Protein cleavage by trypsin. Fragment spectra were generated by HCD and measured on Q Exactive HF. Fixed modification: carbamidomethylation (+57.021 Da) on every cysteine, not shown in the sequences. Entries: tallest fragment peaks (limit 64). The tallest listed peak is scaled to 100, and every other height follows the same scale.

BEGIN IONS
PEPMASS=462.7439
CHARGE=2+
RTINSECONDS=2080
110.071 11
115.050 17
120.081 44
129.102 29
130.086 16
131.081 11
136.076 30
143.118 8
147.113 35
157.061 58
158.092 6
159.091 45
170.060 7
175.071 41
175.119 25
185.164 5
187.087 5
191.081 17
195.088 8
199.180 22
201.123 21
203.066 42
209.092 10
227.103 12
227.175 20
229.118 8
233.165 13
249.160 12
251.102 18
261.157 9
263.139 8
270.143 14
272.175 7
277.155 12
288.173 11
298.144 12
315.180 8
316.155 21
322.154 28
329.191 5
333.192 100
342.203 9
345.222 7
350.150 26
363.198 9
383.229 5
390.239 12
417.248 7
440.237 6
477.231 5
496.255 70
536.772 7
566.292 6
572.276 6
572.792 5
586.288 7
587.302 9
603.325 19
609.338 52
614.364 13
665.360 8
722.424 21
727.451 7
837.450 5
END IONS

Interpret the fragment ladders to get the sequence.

The neutral mass is 923.473 Da for the 2+ precursor at m/z 462.7439.

We read the y series from the C-terminus, starting from water plus a proton (19.018):
y1 147.113: +128.095 = K
y2 333.192: +186.079 = W
y3 496.255: +163.063 = Y
y4 609.338: +113.083 = L/I
y5 722.424: +113.086 = L/I
y6 837.450: +115.026 = D
Step from the last y ion to MH+: 87.03 = S

Spectrum assigned to SDIIYWK (calc. 923.475 Da). The mass differences alone cannot distinguish L from I.

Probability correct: 99%
Labelled peaks: 147.11 y1 | 333.19 y2 | 496.26 y3 | 609.34 y4 | 722.42 y5 | 837.45 y6 | 203.07 b2 | 129.10 y1-H2O | 130.09 y1-NH3 | 315.18 y2-H2O | 175.07 a2 | 199.18 int II-CO | 201.12 int DI-CO | 227.18 int II | 229.12 int DI | 249.16 int IY-CO | 277.16 int IY | 322.15 int YW-CO | 342.20 int DII | 350.15 int YW | 390.24 int IIY | 136.08 Y immonium | 159.09 W immonium